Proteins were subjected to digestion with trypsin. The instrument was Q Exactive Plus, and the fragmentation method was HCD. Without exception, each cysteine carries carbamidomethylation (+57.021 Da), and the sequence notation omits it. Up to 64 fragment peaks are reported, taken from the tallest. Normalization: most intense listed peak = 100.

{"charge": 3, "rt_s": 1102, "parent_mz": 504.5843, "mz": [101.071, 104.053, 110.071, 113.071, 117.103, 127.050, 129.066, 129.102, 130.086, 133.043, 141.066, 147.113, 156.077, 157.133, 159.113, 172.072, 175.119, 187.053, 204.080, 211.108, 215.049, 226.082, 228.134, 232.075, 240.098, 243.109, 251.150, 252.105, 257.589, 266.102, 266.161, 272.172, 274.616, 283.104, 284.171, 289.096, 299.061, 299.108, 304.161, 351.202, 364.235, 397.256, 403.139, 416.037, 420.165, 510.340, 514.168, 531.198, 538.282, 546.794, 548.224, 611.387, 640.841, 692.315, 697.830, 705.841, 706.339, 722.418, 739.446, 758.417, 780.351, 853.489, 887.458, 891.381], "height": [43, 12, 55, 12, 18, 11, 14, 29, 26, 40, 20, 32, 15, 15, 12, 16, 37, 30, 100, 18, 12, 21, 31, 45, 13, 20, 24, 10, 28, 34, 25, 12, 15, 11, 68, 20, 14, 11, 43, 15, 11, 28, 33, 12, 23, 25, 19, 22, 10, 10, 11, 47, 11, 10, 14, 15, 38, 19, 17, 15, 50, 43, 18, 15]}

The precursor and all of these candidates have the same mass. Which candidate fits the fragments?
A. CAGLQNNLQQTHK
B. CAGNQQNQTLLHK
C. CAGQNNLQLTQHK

CAGNQQNQTLLHK, candidate B. Matched fragment ions of the b and y series: 5 for A, 12 for B and 6 for C.

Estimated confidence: high
Identified fragments: 101.071: imm. Q, 110.071: imm. H, 129.066: int(AG), 129.102: y(1)-H2O, 130.086: y(1)-NH3, 133.043: a(1), 147.113: y(1), 172.072: int(GN), 204.080: a(2), 232.075: b(2), 243.109: int(NQ), 251.150: int(LH), 266.161: y(2)-H2O, 284.171: y(2), 289.096: b(3), 364.235: int(LLH), 397.256: y(3), 403.139: b(4), 510.340: y(4), 514.168: b(5)-NH3, 531.198: b(5), 546.794: y(9)-NH3²⁺, 611.387: y(5), 640.841: y(11)²⁺, 722.418: y(6)-NH3, 739.446: y(6), 853.489: y(7)